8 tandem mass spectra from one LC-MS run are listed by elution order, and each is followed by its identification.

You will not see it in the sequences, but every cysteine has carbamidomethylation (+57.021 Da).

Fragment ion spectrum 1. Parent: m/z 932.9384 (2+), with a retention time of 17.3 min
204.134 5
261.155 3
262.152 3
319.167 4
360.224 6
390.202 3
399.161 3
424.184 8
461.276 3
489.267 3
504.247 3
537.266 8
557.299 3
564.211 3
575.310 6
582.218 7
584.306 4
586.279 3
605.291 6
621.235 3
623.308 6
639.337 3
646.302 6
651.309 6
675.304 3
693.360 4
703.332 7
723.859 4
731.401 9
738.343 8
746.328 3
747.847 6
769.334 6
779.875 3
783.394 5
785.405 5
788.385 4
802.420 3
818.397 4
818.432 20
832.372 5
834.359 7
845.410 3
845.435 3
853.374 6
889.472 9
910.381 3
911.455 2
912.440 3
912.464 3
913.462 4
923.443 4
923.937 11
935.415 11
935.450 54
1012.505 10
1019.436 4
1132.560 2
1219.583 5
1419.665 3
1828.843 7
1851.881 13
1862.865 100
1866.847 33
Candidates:
1. EM[+15.9949]GFTGTLTGAGSLTYSR, 0.90
Mods: oxidation on M2
Theoretical neutral mass: 1863.8673 Da
Precursor error: -2.7 ppm
Intensity explained: 11%
Source protein: Outer membrane autotransporter barrel domain protein (Amuc_1537, B2ULH1)
Assignments:
204.134 5 n/a
261.155 3 n/a
262.152 3 y2
319.167 4 n/a
360.224 6 n/a
390.202 3 n/a
399.161 3 n/a
424.184 8 n/a
461.276 3 n/a
489.267 3 n/a
504.247 3 n/a
537.266 8 n/a
557.299 3 n/a
564.211 3 b5-H2O
575.310 6 n/a
582.218 7 b5
584.306 4 n/a
586.279 3 n/a
605.291 6 n/a
621.235 3 b6-H2O
623.308 6 n/a
639.337 3 y5
646.302 6 n/a
651.309 6 n/a
675.304 3 n/a
693.360 4 n/a
703.332 7 n/a
723.859 4 n/a
731.401 9 n/a
738.343 8 n/a
746.328 3 n/a
747.847 6 n/a
769.334 6 n/a
779.875 3 n/a
783.394 5 y7
785.405 5 n/a
788.385 4 n/a
802.420 3 n/a
818.397 4 n/a
818.432 20 n/a
832.372 5 n/a
834.359 7 n/a
845.410 3 n/a
845.435 3 n/a
853.374 6 b8
889.472 9 n/a
910.381 3 n/a
911.455 2 y9
912.440 3 n/a
912.464 3 n/a
913.462 4 n/a
923.443 4 n/a
923.937 11 precursor-H2O++
935.415 11 n/a
935.450 54 n/a
1012.505 10 y10
1019.436 4 n/a
1132.560 2 n/a
1219.583 5 n/a
1419.665 3 n/a
1828.843 7 n/a
1851.881 13 n/a
1862.865 100 n/a
1866.847 33 n/a

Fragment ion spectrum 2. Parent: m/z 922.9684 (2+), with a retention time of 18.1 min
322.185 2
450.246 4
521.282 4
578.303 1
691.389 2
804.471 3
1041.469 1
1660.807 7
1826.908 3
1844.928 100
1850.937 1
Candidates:
1. ALHQAGLITTEDCIFR, 0.90
Mods: only the fixed ones
Theoretical neutral mass: 1843.9251 Da
Precursor error: -1.5 ppm
Intensity explained: 97%
Source protein: Twitching motility protein (Amuc_0165, B2ULW5)
Assignments:
322.185 2 b3
450.246 4 b4
521.282 4 b5
578.303 1 b6
691.389 2 b7
804.471 3 b8
1041.469 1 y8
1660.807 7 y14
1826.908 3 n/a
1844.928 100 precursor
1850.937 1 n/a

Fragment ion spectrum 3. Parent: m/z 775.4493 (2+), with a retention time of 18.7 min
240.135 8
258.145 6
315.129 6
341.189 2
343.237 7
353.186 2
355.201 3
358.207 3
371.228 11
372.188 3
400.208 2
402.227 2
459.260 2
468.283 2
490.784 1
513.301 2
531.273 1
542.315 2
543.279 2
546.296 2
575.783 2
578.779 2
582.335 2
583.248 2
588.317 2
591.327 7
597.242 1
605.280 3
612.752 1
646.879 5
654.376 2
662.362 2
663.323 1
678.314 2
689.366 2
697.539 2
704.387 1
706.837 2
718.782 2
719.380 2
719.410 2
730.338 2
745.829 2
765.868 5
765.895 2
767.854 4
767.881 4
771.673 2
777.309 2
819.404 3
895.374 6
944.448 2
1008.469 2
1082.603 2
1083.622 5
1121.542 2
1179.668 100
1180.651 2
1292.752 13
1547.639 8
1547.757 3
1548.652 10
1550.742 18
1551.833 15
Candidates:
1. GTVIPPNSLVLGSPAK, 0.90
Mods: none
Theoretical neutral mass: 1548.8875 Da
Precursor error: -2.3 ppm
Intensity explained: 47%
Source protein: Ferripyochelin binding protein (Fbp) (Amuc_0768, B2UQ68)
Assignments:
240.135 8 b3-H2O
258.145 6 b3
315.129 6 n/a
341.189 2 n/a
343.237 7 n/a
353.186 2 n/a
355.201 3 n/a
358.207 3 n/a
371.228 11 b4
372.188 3 n/a
400.208 2 n/a
402.227 2 y4
459.260 2 y5
468.283 2 b5
490.784 1 n/a
513.301 2 n/a
531.273 1 n/a
542.315 2 n/a
543.279 2 n/a
546.296 2 n/a
575.783 2 n/a
578.779 2 n/a
582.335 2 n/a
583.248 2 n/a
588.317 2 n/a
591.327 7 n/a
597.242 1 n/a
605.280 3 n/a
612.752 1 n/a
646.879 5 y13++
654.376 2 y7-NH3
662.362 2 b7-NH3
663.323 1 n/a
678.314 2 n/a
689.366 2 n/a
697.539 2 n/a
704.387 1 n/a
706.837 2 n/a
718.782 2 n/a
719.380 2 n/a
719.410 2 n/a
730.338 2 n/a
745.829 2 n/a
765.868 5 n/a
765.895 2 n/a
767.854 4 n/a
767.881 4 n/a
771.673 2 n/a
777.309 2 n/a
819.404 3 n/a
895.374 6 n/a
944.448 2 n/a
1008.469 2 n/a
1082.603 2 y11
1083.622 5 n/a
1121.542 2 n/a
1179.668 100 y12
1180.651 2 n/a
1292.752 13 y13
1547.639 8 n/a
1547.757 3 n/a
1548.652 10 n/a
1550.742 18 n/a
1551.833 15 n/a
Another precursor seems to contribute: GAGEILLTSMDADGAK (2+, m/z 774.88): b4 315.129; y9 895.374; y10 1008.469; y11 1121.542

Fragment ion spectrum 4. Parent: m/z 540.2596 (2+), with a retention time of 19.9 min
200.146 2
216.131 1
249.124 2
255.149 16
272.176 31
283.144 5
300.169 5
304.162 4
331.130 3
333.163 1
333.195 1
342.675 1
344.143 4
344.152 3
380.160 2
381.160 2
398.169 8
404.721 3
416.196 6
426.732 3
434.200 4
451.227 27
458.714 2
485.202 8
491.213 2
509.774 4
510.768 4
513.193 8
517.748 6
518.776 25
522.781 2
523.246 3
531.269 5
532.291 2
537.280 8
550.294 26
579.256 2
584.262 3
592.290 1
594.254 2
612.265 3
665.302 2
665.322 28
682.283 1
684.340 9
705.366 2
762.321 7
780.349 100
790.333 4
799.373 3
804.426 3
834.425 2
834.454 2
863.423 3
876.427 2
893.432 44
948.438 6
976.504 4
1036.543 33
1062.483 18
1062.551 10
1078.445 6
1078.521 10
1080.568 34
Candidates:
1. WLDDVFER, 0.99
Mods: none
Theoretical neutral mass: 1078.5084 Da
Precursor error: -3.4 ppm
Intensity explained: 47%
Source protein: TIGR03790 family protein (Amuc_0199, B2UM94)
Assignments:
200.146 2 n/a
216.131 1 n/a
249.124 2 n/a
255.149 16 n/a
272.176 31 a2
283.144 5 n/a
300.169 5 b2
304.162 4 y2
331.130 3 n/a
333.163 1 y5++
333.195 1 n/a
342.675 1 n/a
344.143 4 internal-LDD
344.152 3 n/a
380.160 2 n/a
381.160 2 n/a
398.169 8 n/a
404.721 3 n/a
416.196 6 n/a
426.732 3 n/a
434.200 4 y3-NH3
451.227 27 y3
458.714 2 n/a
485.202 8 n/a
491.213 2 internal-DVFE
509.774 4 n/a
510.768 4 n/a
513.193 8 n/a
517.748 6 n/a
518.776 25 n/a
522.781 2 n/a
523.246 3 n/a
531.269 5 n/a
532.291 2 n/a
537.280 8 n/a
550.294 26 y4
579.256 2 n/a
584.262 3 n/a
592.290 1 n/a
594.254 2 n/a
612.265 3 n/a
665.302 2 n/a
665.322 28 y5
682.283 1 n/a
684.340 9 n/a
705.366 2 n/a
762.321 7 n/a
780.349 100 y6
790.333 4 n/a
799.373 3 n/a
804.426 3 n/a
834.425 2 n/a
834.454 2 n/a
863.423 3 n/a
876.427 2 n/a
893.432 44 y7
948.438 6 n/a
976.504 4 n/a
1036.543 33 n/a
1062.483 18 n/a
1062.551 10 n/a
1078.445 6 n/a
1078.521 10 n/a
1080.568 34 n/a

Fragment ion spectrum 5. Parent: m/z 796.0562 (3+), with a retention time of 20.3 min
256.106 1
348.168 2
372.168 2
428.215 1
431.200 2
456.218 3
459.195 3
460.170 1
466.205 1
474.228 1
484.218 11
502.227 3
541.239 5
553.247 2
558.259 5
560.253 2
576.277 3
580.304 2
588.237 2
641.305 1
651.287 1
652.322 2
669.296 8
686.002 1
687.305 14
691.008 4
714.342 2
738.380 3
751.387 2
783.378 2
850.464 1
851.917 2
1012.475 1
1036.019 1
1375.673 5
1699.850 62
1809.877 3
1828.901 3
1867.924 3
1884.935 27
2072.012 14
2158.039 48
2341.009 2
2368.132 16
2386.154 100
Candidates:
1. EVSWGQPQVTDASHLVVFCAR, 0.90
Mods: only the fixed ones
Theoretical neutral mass: 2385.1536 Da
Precursor error: -2.8 ppm
Intensity explained: 80%
Source protein: Nitroreductase (Amuc_1440, B2UKY9)
Assignments:
256.106 1 n/a
348.168 2 n/a
372.168 2 n/a
428.215 1 n/a
431.200 2 n/a
456.218 3 n/a
459.195 3 internal-SWGQ
460.170 1 n/a
466.205 1 n/a
474.228 1 n/a
484.218 11 b4-H2O
502.227 3 b4
541.239 5 b5-H2O
553.247 2 y4
558.259 5 n/a
560.253 2 n/a
576.277 3 n/a
580.304 2 y10++
588.237 2 n/a
641.305 1 n/a
651.287 1 n/a
652.322 2 y5
669.296 8 b6-H2O
686.002 1 n/a
687.305 14 b6
691.008 4 y18+++
714.342 2 n/a
738.380 3 n/a
751.387 2 y6
783.378 2 n/a
850.464 1 n/a
851.917 2 n/a
1012.475 1 n/a
1036.019 1 y18++
1375.673 5 y12
1699.850 62 y15
1809.877 3 y16-H2O
1828.901 3 n/a
1867.924 3 y17-NH3
1884.935 27 y17
2072.012 14 n/a
2158.039 48 y19
2341.009 2 n/a
2368.132 16 n/a
2386.154 100 precursor

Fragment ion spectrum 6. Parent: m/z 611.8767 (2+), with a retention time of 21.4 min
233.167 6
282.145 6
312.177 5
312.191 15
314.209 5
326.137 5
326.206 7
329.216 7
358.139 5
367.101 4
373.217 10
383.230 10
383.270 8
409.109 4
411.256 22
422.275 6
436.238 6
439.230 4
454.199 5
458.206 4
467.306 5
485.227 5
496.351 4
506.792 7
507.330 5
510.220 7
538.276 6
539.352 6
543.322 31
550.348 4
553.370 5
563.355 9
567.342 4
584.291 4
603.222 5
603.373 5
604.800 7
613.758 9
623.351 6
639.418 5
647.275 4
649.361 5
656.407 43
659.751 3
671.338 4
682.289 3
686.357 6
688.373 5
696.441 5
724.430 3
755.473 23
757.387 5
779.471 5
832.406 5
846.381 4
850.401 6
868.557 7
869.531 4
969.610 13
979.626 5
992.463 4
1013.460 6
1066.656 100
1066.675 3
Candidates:
1. GVPTIVLGIPTR, 0.99
Mods: none
Theoretical neutral mass: 1221.7445 Da
Precursor error: -4.6 ppm
Intensity explained: 49%
Source protein: Glutamyl aminopeptidase (Amuc_1103, B2UR44)
Assignments:
233.167 6 n/a
282.145 6 n/a
312.177 5 n/a
312.191 15 internal-PTI
314.209 5 n/a
326.137 5 n/a
326.206 7 n/a
329.216 7 n/a
358.139 5 n/a
367.101 4 n/a
373.217 10 y3
383.230 10 n/a
383.270 8 n/a
409.109 4 n/a
411.256 22 internal-VPTI
422.275 6 n/a
436.238 6 n/a
439.230 4 n/a
454.199 5 n/a
458.206 4 n/a
467.306 5 n/a
485.227 5 n/a
496.351 4 n/a
506.792 7 n/a
507.330 5 n/a
510.220 7 n/a
538.276 6 n/a
539.352 6 a6
543.322 31 y5
550.348 4 n/a
553.370 5 n/a
563.355 9 n/a
567.342 4 b6
584.291 4 n/a
603.222 5 n/a
603.373 5 n/a
604.800 7 n/a
613.758 9 n/a
623.351 6 n/a
639.418 5 n/a
647.275 4 n/a
649.361 5 n/a
656.407 43 y6
659.751 3 n/a
671.338 4 n/a
682.289 3 n/a
686.357 6 n/a
688.373 5 n/a
696.441 5 n/a
724.430 3 n/a
755.473 23 y7
757.387 5 n/a
779.471 5 n/a
832.406 5 n/a
846.381 4 n/a
850.401 6 n/a
868.557 7 y8
869.531 4 n/a
969.610 13 y9
979.626 5 n/a
992.463 4 n/a
1013.460 6 n/a
1066.656 100 y10
1066.675 3 n/a

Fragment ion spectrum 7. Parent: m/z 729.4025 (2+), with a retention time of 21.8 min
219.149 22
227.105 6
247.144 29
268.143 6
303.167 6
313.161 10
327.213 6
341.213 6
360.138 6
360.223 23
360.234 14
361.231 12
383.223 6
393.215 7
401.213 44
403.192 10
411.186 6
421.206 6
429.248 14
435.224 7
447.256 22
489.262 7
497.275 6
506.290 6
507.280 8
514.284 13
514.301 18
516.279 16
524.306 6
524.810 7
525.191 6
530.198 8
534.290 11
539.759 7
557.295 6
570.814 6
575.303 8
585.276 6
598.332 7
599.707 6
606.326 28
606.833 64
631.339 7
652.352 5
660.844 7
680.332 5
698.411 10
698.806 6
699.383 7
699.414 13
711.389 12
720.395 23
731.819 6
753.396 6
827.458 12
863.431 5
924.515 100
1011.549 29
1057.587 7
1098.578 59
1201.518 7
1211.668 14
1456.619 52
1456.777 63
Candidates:
1. FVLSSPEALLPER, 0.99
Mods: none
Theoretical neutral mass: 1456.7926 Da
Precursor error: -1.5 ppm
Intensity explained: 52%
Source protein: Type III pantothenate kinase (coaX, B2UQS1)
Assignments:
219.149 22 a2
227.105 6 n/a
247.144 29 b2
268.143 6 n/a
303.167 6 n/a
313.161 10 n/a
327.213 6 n/a
341.213 6 n/a
360.138 6 n/a
360.223 23 b3
360.234 14 n/a
361.231 12 n/a
383.223 6 n/a
393.215 7 n/a
401.213 44 y3
403.192 10 n/a
411.186 6 n/a
421.206 6 n/a
429.248 14 b4-H2O
435.224 7 n/a
447.256 22 b4
489.262 7 n/a
497.275 6 y4-NH3
506.290 6 n/a
507.280 8 n/a
514.284 13 n/a
514.301 18 y4
516.279 16 b5-H2O
524.306 6 internal-PEALL
524.810 7 n/a
525.191 6 n/a
530.198 8 n/a
534.290 11 b5
539.759 7 n/a
557.295 6 n/a
570.814 6 n/a
575.303 8 n/a
585.276 6 n/a
598.332 7 n/a
599.707 6 n/a
606.326 28 y11++
606.833 64 n/a
631.339 7 b6
652.352 5 n/a
660.844 7 n/a
680.332 5 n/a
698.411 10 y6
698.806 6 n/a
699.383 7 n/a
699.414 13 n/a
711.389 12 n/a
720.395 23 precursor-H2O++
731.819 6 n/a
753.396 6 n/a
827.458 12 y7
863.431 5 n/a
924.515 100 y8
1011.549 29 y9
1057.587 7 b10
1098.578 59 y10
1201.518 7 n/a
1211.668 14 y11
1456.619 52 n/a
1456.777 63 n/a

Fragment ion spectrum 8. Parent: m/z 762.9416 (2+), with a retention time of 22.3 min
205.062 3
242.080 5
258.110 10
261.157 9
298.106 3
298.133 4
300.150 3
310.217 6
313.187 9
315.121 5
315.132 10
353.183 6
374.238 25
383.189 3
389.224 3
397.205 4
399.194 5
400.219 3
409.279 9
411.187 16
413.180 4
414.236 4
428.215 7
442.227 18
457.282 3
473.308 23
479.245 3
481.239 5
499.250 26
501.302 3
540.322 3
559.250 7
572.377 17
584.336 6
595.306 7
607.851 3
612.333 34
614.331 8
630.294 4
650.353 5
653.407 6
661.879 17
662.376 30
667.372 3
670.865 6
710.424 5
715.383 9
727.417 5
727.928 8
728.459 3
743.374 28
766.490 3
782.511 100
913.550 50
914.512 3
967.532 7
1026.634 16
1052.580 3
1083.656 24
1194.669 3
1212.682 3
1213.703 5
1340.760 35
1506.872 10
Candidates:
1. ALQEGLMPIVVINK, 0.99
Mods: none
Theoretical neutral mass: 1523.8745 Da
Precursor error: -3.9 ppm
Intensity explained: 76%
Source protein: Large ribosomal subunit assembly factor BipA (bipA, B2UQ24)
Assignments:
205.062 3 n/a
242.080 5 n/a
258.110 10 internal-QE
261.157 9 y2
298.106 3 n/a
298.133 4 n/a
300.150 3 n/a
310.217 6 n/a
313.187 9 b3
315.121 5 n/a
315.132 10 internal-QEG
353.183 6 n/a
374.238 25 y3
383.189 3 n/a
389.224 3 n/a
397.205 4 n/a
399.194 5 n/a
400.219 3 n/a
409.279 9 internal-PIVV
411.187 16 n/a
413.180 4 n/a
414.236 4 a4
428.215 7 internal-LQEG
442.227 18 b4
457.282 3 y8++
473.308 23 y4
479.245 3 n/a
481.239 5 b5-H2O
499.250 26 b5
501.302 3 n/a
540.322 3 n/a
559.250 7 n/a
572.377 17 y5
584.336 6 a6
595.306 7 b6-NH3
607.851 3 n/a
612.333 34 b6
614.331 8 n/a
630.294 4 n/a
650.353 5 n/a
653.407 6 n/a
661.879 17 y12-H2O++
662.376 30 y12-NH3++
667.372 3 n/a
670.865 6 n/a
710.424 5 n/a
715.383 9 a7
727.417 5 y13++
727.928 8 n/a
728.459 3 n/a
743.374 28 b7
766.490 3 n/a
782.511 100 y7
913.550 50 y8
914.512 3 n/a
967.532 7 n/a
1026.634 16 y9
1052.580 3 b10
1083.656 24 y10
1194.669 3 n/a
1212.682 3 y11
1213.703 5 n/a
1340.760 35 y12
1506.872 10 n/a

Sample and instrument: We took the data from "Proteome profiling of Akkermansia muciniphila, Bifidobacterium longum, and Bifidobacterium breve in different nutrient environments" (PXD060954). Origin (species): Akkermansia muciniphila ATCC BAA-835. Experimental condition: strain: ATCC BAA-835; treatment: monoculture; medium: BHI base medium; material: cell pellet; time: 24 h. The proteins underwent trypsin digestion. The mass spectrometer was timsTOF Pro.